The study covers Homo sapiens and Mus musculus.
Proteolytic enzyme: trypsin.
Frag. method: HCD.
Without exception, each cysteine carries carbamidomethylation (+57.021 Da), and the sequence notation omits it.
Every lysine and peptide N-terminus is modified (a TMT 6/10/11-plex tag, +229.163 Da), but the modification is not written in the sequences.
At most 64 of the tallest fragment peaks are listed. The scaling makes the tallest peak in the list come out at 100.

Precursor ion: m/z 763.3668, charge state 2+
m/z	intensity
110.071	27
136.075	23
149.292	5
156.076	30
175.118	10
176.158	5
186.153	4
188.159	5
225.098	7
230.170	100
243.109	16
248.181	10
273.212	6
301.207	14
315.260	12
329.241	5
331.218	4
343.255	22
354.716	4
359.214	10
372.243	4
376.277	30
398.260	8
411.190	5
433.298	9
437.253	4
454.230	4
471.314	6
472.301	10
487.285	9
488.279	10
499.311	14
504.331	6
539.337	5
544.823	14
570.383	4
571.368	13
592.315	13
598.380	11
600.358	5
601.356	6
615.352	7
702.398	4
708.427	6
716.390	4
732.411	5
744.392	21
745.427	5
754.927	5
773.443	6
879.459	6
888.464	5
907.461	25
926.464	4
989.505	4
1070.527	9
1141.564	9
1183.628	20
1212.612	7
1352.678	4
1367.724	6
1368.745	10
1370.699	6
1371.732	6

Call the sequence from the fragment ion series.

Charge 2+ and m/z 763.3668 put the neutral mass of the precursor at 1524.719 Da.

Stepping through the b ions from the N-terminus, beginning from a proton (1.007):
b1 301.207: +300.200 = A with the terminal +229.16
b2 487.285: +186.078 = W
b3 615.352: +128.067 = Q
b4 744.392: +129.040 = E
b5 907.461: +163.069 = Y
b6 1070.527: +163.066 = Y
b7 1141.564: +71.037 = A
b8 1212.612: +71.048 = A
The gap from the last b ion to the whole peptide (MH+, less water) is 295.10, which corresponds to a stretch that the mass alone does not identify

Sequence with mass gaps: AWQEYYAA[gap 295.10].

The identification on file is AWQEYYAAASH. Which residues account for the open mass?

- ASH: calculated 295.128, observed 295.10
Its calculated mass is 1524.720 Da, and the precursor gives 1524.719.

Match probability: 99%
Ion assignments: 156.076 -> y1; 243.109 -> y2; 301.207 -> b1; 487.285 -> b2; 615.352 -> b3; 744.392 -> b4; 907.461 -> b5; 1070.527 -> b6; 1141.564 -> b7; 1212.612 -> b8; 225.098 -> y2-H2O; 1352.678 -> b10-H2O; 273.212 -> a1; 879.459 -> a5; 110.071 -> imm H; 136.075 -> imm Y; 230.170 -> intact tag